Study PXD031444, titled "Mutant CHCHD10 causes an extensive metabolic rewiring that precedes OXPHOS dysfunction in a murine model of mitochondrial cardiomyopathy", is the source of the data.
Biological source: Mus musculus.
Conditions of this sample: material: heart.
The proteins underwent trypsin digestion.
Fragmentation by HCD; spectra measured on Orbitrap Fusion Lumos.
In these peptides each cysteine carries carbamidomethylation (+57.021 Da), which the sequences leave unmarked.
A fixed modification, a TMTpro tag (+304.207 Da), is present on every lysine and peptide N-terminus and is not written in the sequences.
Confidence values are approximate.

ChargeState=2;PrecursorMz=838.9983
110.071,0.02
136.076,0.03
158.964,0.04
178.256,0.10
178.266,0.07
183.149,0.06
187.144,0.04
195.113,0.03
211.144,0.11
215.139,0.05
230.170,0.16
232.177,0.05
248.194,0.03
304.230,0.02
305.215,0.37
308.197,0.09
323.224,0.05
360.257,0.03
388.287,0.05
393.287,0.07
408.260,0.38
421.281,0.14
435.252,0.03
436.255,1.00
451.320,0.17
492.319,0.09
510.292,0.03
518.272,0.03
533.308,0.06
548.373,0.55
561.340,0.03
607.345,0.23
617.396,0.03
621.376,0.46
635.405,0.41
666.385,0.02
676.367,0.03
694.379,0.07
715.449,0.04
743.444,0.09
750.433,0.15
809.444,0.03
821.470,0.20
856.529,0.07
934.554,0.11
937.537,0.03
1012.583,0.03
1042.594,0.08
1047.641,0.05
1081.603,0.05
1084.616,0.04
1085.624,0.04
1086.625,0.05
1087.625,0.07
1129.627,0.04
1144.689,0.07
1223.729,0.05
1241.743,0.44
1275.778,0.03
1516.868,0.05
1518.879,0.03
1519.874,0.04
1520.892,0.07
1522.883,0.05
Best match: MPPLIADSPK - 0.99
Molecular formula: C64[13C]14H131N13[15N]4O20S; Calculated mass: 1675.9828 Da; Bond coverage: 9 of 9; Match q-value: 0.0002; Organism: Mus musculus; Stretches of unproven order: none
Marked peaks: 451.320 (y1+) | 548.373 (y2+) | 635.405 (y3+) | 750.433 (y4+) | 821.470 (y5+) | 934.554 (y6+) | 1047.641 (y7+) | 1144.689 (y8+) | 1241.743 (y9+) | 621.376 (y9++) | 436.255 (b1+) | 533.308 (b2+) | 743.444 (b4+) | 856.529 (b5+) | 1042.594 (b7+) | 1129.627 (b8+) | 617.396 (y3-H2O+) | 1223.729 (y9-H2O+) | 408.260 (a1+) | 715.449 (a4+) | 183.149 (int. PL-CO) | 195.113 (int. PP) | 211.144 (int. PL) | 308.197 (int. PPL) | 421.281 (int. PPLI) | 492.319 (int. PPLIA) | 510.292 (int. PLIAD) | 607.345 (int. PPLIAD) | 305.215 (intact tag)